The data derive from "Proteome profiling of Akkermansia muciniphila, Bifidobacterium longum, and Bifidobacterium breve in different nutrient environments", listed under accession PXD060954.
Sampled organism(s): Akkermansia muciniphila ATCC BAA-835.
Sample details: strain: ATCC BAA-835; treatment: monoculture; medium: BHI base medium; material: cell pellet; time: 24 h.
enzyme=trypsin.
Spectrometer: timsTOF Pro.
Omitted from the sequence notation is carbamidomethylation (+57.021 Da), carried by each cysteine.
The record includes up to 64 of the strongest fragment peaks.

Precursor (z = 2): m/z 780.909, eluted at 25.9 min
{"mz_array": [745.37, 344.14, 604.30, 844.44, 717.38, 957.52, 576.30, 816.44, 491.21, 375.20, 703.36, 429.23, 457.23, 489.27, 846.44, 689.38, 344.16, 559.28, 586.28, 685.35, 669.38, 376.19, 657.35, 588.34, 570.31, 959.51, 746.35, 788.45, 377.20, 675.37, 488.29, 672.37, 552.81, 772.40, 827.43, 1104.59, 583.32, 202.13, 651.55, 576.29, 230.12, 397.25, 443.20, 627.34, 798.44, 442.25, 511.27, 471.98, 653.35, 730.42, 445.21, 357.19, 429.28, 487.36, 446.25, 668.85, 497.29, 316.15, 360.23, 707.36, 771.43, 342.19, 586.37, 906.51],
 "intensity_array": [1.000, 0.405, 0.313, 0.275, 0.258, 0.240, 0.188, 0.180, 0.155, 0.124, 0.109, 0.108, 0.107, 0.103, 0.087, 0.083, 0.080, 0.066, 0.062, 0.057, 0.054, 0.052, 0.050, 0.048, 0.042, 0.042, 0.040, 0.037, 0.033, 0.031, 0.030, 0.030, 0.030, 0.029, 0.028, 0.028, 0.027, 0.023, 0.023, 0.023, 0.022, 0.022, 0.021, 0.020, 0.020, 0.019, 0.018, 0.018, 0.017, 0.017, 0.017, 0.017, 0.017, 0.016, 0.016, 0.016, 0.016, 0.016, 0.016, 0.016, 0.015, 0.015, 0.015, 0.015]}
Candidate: LDDLFLVPCIPMK [0.60]; LDDLFIVPCIPMK [0.35]
Fragment assignments (best match): 316.15 a(3), 344.14 b(3), 360.23 internal FLV, 375.20 y(3), 376.19 internal DLF, 429.23 a(4), 457.23 b(4), 488.29 y(4), 489.27 internal DLFL, 491.21 internal DDLF, 552.81 y(9)^2+, 576.30 a(5), 586.28 b(5)-18, 604.30 b(5), 689.38 a(6), 717.38 b(6), 745.37 y(6), 772.40 precursor-17^2+, 788.45 a(7), 798.44 b(7)-18, 816.44 b(7), 844.44 y(7), 957.52 y(8), 1104.59 y(9)